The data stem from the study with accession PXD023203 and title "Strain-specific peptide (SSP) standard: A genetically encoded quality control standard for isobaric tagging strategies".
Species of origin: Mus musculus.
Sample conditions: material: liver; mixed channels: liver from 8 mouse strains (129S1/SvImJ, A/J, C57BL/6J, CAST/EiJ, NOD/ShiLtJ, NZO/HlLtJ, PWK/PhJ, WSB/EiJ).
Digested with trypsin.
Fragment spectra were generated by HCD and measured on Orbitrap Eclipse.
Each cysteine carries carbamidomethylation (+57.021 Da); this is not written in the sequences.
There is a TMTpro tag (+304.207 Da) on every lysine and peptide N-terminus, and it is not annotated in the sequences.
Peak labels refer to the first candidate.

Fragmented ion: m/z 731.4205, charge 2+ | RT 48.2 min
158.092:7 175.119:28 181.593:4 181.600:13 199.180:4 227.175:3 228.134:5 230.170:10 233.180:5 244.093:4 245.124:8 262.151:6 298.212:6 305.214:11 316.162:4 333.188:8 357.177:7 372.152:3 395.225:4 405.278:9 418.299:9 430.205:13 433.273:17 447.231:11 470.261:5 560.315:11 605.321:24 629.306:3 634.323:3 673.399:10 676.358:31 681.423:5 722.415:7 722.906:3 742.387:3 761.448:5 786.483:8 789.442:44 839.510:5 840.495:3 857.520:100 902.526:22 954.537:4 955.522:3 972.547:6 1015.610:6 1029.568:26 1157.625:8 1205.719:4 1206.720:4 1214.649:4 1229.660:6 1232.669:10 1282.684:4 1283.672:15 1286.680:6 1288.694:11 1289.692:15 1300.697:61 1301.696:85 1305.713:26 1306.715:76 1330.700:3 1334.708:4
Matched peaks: 175.12 is y_1 | 262.15 is y_2 | 333.19 is y_3 | 447.23 is y_4 | 560.32 is y_5 | 673.40 is y_6 | 786.48 is y_7 | 857.52 is y_8 | 972.55 is y_9 | 1029.57 is y_10 | 433.27 is b_1 | 605.32 is b_3 | 676.36 is b_4 | 789.44 is b_5 | 902.53 is b_6 | 1015.61 is b_7 | 158.09 is y_1-17 | 245.12 is y_2-17 | 316.16 is y_3-17 | 430.21 is y_4-17 | 839.51 is y_8-18 | 840.50 is y_8-17 | 954.54 is y_9-18 | 955.52 is y_9-17 | 405.28 is a_1 | 761.45 is a_5 | 722.42 is p-18(2+) | 722.91 is p-17(2+) | 199.18 is II-28 internal | 227.18 is II internal | 228.13 is IN internal | 244.09 is GDA internal | 298.21 is AII internal | 357.18 is GDAI internal | 305.21 is tag ion
Assignment: QGDAIIINASR (99%)
PTMs: only the fixed ones
Formula: C56[13C]7H109N17[15N]2O20
Calculated mass: 1460.8272 Da
Precursor mass error: -0.5 ppm
Share of listed intensity explained: 53%
Backbone bonds with an ion: 10 of 10
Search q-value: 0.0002
Source protein: Probable imidazolonepropionase (Amdhd1, Q9DBA8)
Taxon: Mus musculus
Order taken from the database: none